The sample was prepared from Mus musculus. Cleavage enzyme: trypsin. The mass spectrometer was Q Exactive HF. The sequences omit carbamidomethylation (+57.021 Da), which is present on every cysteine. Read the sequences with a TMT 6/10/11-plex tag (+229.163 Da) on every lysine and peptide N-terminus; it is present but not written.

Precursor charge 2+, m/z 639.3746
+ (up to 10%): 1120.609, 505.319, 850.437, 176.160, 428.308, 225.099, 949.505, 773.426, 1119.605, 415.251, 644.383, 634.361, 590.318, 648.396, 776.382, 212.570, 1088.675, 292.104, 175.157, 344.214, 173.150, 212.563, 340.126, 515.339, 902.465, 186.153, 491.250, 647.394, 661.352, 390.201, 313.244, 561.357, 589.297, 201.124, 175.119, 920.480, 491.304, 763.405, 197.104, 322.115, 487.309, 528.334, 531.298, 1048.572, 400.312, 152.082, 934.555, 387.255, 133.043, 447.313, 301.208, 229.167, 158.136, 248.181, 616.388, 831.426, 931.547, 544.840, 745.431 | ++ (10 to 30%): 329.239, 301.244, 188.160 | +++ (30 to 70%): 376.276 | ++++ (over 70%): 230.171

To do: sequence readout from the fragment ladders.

The 2+ precursor ion, m/z 639.3746, has neutral mass 1276.735 Da.

y ions in order from the C-terminus, measured from water plus a proton (19.018):
y1 376.276: +357.258 = K(+229.16)
y2 505.319: +129.043 = E
y3 634.361: +129.042 = E
y4 763.405: +129.044 = E
y5 850.437: +87.032 = S
y6 949.505: +99.068 = V
Mass difference, last y ion to MH+: 328.24 = V with the terminal +229.16

b series, N-terminal residue first, counted from a proton (1.007):
b1 329.239: +328.232 = V with the terminal +229.16
b2 428.308: +99.069 = V
b3 515.339: +87.031 = S
b4 644.383: +129.044 = E
b5 773.426: +129.043 = E
b6 902.465: +129.039 = E
Delta (MH+ - H2O - last b): 357.27 = K(+229.16)

Peptide matched to the spectrum: VVSEEEK, computed mass 1276.728 Da.

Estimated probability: 99%
Fragment assignments: 376.276 (y1), 505.319 (y2), 634.361 (y3), 763.405 (y4), 850.437 (y5), 949.505 (y6), 329.239 (b1), 428.308 (b2), 515.339 (b3), 644.383 (b4), 773.426 (b5), 902.465 (b6), 487.309 (y2-18), 301.244 (a1), 400.312 (a2), 616.388 (a4), 745.431 (a5), 230.171 (cleaved tag)